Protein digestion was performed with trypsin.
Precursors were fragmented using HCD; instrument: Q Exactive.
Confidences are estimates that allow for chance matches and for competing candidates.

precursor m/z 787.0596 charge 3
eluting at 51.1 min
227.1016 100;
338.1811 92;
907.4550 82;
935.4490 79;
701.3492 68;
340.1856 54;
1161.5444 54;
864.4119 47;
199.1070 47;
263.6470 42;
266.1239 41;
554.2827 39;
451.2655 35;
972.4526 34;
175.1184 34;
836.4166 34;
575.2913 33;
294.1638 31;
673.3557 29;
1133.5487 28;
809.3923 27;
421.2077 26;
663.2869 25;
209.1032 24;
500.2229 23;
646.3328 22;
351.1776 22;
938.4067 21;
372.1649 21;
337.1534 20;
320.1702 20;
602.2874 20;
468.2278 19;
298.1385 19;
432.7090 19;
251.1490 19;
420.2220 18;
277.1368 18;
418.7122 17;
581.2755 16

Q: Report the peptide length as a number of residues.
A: Length: 18 residues.

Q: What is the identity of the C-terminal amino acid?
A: The residue is lysine (K).

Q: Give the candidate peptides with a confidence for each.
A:
#1 RHPYFYAPELLYYAHQYK | 99%

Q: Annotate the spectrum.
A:
907.4550  a(7)
935.4490  b(7)
701.3492  b(5)
340.1856  internal PEL
1161.5444  b(9)
864.4119  b(6)
554.2827  b(4)
972.4526  y(7)
836.4166  a(6)
575.2913  y(4)
294.1638  b(2)
673.3557  a(5)
1133.5487  a(9)
809.3923  y(6)
421.2077  y(3)-NH3
500.2229  internal YAHQ
646.3328  y(5)
351.1776  b(5)^2
372.1649  internal YAH
468.2278  b(7)^2
298.1385  internal APE
432.7090  b(6)^2
420.2220  y(3)-H2O
277.1368  b(2)-NH3
581.2755  b(9)^2